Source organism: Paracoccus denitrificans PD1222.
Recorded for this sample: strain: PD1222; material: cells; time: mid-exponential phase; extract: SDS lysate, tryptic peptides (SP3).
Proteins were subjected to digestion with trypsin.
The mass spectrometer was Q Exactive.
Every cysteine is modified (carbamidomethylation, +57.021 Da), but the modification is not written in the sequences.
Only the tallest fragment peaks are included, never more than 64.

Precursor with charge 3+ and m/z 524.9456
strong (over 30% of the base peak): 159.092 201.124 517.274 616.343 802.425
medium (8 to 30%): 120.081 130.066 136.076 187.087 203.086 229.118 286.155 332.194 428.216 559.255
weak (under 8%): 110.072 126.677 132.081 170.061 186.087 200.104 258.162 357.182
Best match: DLQAMLVWVGQNAK
Confidence: 99%
Close rivals: nothing close
Mods: none
Backbone bonds with an ion: 8 of 13
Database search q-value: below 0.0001
Species: Paracoccus denitrificans
Residues whose order the peaks leave open: D1-L2, L6-V7, G10-Q11, N12-K14
Fragment annotation:
332.19  y3+
517.27  y5+
616.34  y6+
802.43  y7+
229.12  b2+
357.18  b3+
428.22  b4+
559.26  b5+
201.12  a2+
186.09  internal GQ
200.10  internal QA
203.09  internal AM
258.16  internal VW-CO
286.16  internal VW
159.09  immonium W